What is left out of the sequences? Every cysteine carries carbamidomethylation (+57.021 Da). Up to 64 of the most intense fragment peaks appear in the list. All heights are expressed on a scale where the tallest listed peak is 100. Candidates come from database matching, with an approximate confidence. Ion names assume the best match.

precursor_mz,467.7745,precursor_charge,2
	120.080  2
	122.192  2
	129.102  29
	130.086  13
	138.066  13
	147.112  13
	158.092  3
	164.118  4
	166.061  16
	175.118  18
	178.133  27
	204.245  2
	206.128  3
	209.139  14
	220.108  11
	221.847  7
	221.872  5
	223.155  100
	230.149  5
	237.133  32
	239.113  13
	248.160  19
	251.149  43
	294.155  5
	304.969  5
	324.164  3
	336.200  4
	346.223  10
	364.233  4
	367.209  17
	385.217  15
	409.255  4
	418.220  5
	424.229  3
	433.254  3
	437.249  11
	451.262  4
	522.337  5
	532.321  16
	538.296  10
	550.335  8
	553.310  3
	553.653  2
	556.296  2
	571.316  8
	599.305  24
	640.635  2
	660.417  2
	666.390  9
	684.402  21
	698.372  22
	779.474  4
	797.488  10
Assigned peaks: 147.112 is y1 +K, 248.160 is y2 +T, 385.217 is y3 +H, 571.316 is y5 +SV, 684.402 is y6 +I, 797.488 is y7 +I, 251.149 is b2 +HI, 364.233 is b3 +I, 451.262 is b4 +S, 550.335 is b5 +V, 129.102 is y1-H2O, 130.086 is y1-NH3, 230.149 is y2-H2O, 367.209 is y3-H2O, 553.310 is y5-H2O, 666.390 is y6-H2O, 779.474 is y7-H2O, 346.223 is b3-H2O, 433.254 is b4-H2O, 532.321 is b5-H2O, 223.155 is a2, 522.337 is a5, 209.139 is int. VH-CO, 237.133 is int. VH, 239.113 is int. HT, 324.164 is int. SVH, 437.249 is int. ISVH
Peptide: HIISVHTK (confidence 0.50); HILSVHTK (confidence 0.50)
The sequence fits with Ile and with Leu.
Precursor neutral mass: 933.534 Da

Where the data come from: This sample is of Mus musculus origin. Recorded for this sample: material: male germ cells; fraction: fraction 4. Cleavage enzyme: trypsin. The measurements used Q Exactive HF as the mass spectrometer and HCD for fragmentation.